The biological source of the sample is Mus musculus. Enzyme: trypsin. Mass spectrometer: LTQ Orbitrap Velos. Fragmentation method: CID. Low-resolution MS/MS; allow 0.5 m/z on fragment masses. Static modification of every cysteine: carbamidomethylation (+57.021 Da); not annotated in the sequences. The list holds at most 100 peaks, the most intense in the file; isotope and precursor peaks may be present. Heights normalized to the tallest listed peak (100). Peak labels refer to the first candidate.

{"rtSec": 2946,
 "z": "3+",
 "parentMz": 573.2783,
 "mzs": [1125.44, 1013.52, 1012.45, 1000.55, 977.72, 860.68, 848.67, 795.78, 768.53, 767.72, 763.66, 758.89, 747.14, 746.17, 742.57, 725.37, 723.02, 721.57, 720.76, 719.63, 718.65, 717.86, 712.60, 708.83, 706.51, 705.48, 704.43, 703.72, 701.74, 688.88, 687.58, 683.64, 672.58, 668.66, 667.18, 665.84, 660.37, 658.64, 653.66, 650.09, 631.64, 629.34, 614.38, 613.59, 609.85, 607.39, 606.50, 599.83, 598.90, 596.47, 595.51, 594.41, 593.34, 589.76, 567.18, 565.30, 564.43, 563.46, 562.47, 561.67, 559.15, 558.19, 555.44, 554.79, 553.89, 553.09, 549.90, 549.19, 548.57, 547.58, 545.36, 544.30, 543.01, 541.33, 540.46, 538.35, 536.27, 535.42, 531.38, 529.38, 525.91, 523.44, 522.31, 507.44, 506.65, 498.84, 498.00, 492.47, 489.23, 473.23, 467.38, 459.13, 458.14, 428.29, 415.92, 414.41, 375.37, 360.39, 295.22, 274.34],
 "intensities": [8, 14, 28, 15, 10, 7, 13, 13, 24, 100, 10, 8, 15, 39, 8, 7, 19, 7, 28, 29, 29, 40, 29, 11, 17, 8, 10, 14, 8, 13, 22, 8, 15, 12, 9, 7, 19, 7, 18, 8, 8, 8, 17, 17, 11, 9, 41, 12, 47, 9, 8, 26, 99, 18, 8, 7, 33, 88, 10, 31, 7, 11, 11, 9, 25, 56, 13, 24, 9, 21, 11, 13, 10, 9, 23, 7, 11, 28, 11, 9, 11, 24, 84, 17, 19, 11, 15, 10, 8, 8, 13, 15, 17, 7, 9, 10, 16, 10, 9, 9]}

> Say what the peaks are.
274.34 y2
375.37 y3
522.31 y4
593.34 y5
706.51 y6
525.91 y10(2+)
561.67 y11(2+)
712.60 y15(2+)
295.22 b2
1012.45 b11
506.65 b11(2+)
1125.44 b12
563.46 b12(2+)
598.90 b13(2+)
672.58 b14(2+)
723.02 b15(2+)
523.44 y4 isotope
594.41 y5 isotope
1013.52 b11 isotope

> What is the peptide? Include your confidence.
YMSGGTATGDAIAFTVR
Probability correct: 99%

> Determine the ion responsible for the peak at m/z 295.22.
Ion: b2. m/z: 295.22. Corresponds to the first 2 residues (YM), charge 1+.

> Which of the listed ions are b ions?
b2, b11, b12, b13, b14 and b15.

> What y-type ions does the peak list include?
y2, y3, y4, y5, y6, y10, y11 and y15.